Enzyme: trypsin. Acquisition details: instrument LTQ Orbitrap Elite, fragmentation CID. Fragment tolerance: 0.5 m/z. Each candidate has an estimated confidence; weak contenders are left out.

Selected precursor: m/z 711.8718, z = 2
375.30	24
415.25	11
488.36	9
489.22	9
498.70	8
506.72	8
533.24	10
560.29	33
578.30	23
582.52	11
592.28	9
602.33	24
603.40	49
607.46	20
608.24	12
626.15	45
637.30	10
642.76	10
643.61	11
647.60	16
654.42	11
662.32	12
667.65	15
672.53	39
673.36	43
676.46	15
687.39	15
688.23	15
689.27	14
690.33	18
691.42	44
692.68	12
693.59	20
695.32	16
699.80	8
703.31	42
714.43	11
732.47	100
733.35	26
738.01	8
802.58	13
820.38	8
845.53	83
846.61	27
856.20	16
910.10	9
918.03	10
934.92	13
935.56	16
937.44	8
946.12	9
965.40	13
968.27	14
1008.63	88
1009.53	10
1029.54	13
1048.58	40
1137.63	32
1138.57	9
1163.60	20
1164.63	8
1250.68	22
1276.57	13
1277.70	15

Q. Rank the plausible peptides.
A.
1. ATLEYLEDIDLK (99%)

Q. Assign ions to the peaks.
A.
| m/z | ion |
|---|---|
| 375.30 | y_3 |
| 488.36 | y_4 |
| 603.40 | y_5 |
| 732.47 | y_6 |
| 845.53 | y_7 |
| 1008.63 | y_8 |
| 1137.63 | y_9 |
| 1250.68 | y_10 |
| 626.15 | y_10^2 |
| 676.46 | y_11^2 |
| 415.25 | b_4 |
| 578.30 | b_5 |
| 691.42 | b_6 |
| 820.38 | b_7 |
| 935.56 | b_8 |
| 1048.58 | b_9 |
| 1163.60 | b_10 |
| 1276.57 | b_11 |
| 714.43 | y_6-H2O |
| 560.29 | b_5-H2O |
| 673.36 | b_6-H2O |
| 703.31 | precursor-H2O^2 |
| 733.35 | y_6 M+1 |
| 846.61 | y_7 M+1 |
| 1009.53 | y_8 M+1 |
| 1138.57 | y_9 M+1 |
| 1164.63 | b_10 M+1 |

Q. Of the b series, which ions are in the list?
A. b4, b5, b6, b7, b8, b9, b10 and b11.

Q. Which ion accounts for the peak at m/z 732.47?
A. At m/z 732.47: y_6, corresponding to the last 6 residues (EDIDLK), charge 1+.